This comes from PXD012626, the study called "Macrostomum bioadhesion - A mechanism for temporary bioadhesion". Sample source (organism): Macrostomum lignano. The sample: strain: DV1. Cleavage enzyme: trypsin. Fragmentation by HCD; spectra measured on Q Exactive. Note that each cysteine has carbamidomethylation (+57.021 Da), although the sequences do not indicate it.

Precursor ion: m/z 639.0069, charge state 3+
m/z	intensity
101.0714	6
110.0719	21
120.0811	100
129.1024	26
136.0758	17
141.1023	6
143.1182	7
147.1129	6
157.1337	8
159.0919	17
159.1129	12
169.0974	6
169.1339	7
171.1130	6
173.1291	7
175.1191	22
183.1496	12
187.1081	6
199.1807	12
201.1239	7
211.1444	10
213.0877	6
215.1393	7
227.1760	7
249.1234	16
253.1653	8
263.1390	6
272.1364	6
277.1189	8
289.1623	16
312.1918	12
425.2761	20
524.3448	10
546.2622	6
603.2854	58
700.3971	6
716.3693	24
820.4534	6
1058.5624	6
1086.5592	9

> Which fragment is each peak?
- 101.0714: Imm-Q
- 120.0811: Imm-F
- 141.1023: int PA-28
- 143.1182: int LG-28
- 169.0974: int PA
- 171.1130: int LG
- 175.1191: y1
- 183.1496: int LP-28
- 199.1807: int LL-28
- 211.1444: int LP
- 227.1760: int LL
- 249.1234: a2
- 272.1364: y2-17
- 277.1189: b2
- 289.1623: y2
- 546.2622: y4
- 603.2854: y5
- 716.3693: y6
- 1058.5624: y10
- 1086.5592: b10

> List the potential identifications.
FEDVRLPASALLGQENR - 99%

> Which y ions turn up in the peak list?
y1, y2, y4, y5, y6 and y10.

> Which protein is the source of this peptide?
Long-chain-acyl-CoA dehydrogenase (BOX15_Mlig010023g1, A0A267EDP9), residues 255 to 271 (shared; other genes: 2).